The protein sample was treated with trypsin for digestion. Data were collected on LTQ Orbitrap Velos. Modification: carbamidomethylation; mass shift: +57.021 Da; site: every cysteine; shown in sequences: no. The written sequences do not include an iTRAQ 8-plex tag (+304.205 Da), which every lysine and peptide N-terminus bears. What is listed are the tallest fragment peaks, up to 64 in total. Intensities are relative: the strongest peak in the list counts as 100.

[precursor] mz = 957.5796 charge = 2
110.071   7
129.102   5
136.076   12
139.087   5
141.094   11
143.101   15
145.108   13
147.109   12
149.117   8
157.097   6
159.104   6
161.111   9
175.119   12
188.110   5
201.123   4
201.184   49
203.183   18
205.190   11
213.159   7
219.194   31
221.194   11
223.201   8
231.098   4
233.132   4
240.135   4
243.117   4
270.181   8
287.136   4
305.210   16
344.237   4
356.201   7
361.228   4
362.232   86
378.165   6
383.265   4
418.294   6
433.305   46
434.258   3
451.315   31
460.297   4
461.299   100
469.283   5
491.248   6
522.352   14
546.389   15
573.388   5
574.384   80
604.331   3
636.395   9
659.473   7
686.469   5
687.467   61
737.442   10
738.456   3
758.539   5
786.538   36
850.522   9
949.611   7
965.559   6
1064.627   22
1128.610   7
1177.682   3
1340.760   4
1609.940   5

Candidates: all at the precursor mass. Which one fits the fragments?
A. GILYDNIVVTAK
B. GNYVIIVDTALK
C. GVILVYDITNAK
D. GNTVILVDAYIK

C

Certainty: 0.99
Assignments: y1 = 451.315, y2 = 522.352, y3 = 636.395, y4 = 737.442, y5 = 850.522, y6 = 965.559, y7 = 1128.610, y9 = 1340.760, b1 = 362.232, b2 = 461.299, b3 = 574.384, b4 = 687.467, b5 = 786.538, b6 = 949.611, b7 = 1064.627, a2 = 433.305, a3 = 546.389, a4 = 659.473, a5 = 758.539, int(VI) = 213.159, int(TNA) = 287.136, int(VYD) = 378.165, int(LVYD) = 491.248, imm Y = 136.076, intact tag = 305.210